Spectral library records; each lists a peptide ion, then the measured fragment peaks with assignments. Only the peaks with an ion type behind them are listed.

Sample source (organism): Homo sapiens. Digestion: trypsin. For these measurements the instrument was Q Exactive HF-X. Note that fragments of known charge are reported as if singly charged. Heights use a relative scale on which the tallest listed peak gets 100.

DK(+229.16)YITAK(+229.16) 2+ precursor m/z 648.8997
136.0760(7) Imm-Y,230.1708(100) whole tag,376.2765(22) y1,447.3139(10) y2,473.2925(12) b2,548.3615(18) y3,634.4128(2) K(+229.16)YI internal,636.3567(11) b3,661.4461(7) y4,721.4453(4) a4,
749.4404(8) b4,824.5097(7) y5,850.4890(5) b5,921.5259(4) b6,1181.7684(58) y6,1296.7960(78) precursor
How sure: 99%

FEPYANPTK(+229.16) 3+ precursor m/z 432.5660
102.0552(7) Imm-E,120.0811(100) Imm-F,136.0761(27) Imm-Y,171.1133(5) PT-CO internal,181.0976(2) PT-H2O internal,199.1082(2) PT internal,207.1134(4) YA-CO internal,230.1709(28) whole tag,233.1292(49) PY-CO internal,235.1083(5) YA internal,
249.1241(36) a2,261.1241(28) PY internal,277.1192(11) b2,332.1614(20) PYA internal,349.1515(3) YAN internal,376.2767(48) y1,446.2045(5) PYAN internal,459.3143(8) y2-H2O,477.3246(35) y2,556.3671(16) y3-H2O,
574.3777(41) y3,688.4200(2) y4,741.4474(2) y5-H2O,759.4590(2) y5
How sure: 99%

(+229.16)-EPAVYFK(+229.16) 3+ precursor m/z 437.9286
120.0810(41) Imm-F,136.0761(100) Imm-Y,169.0975(2) PA internal,230.1708(33) whole tag,331.2187(11) a1,359.2136(45) b1,376.2766(58) y1,456.2665(23) b2,499.3088(29) a3,523.3459(54) y2,
527.3040(77) b3,598.3776(19) a4,626.3726(30) b4,686.4092(17) y3,789.4378(2) b5
How sure: 99%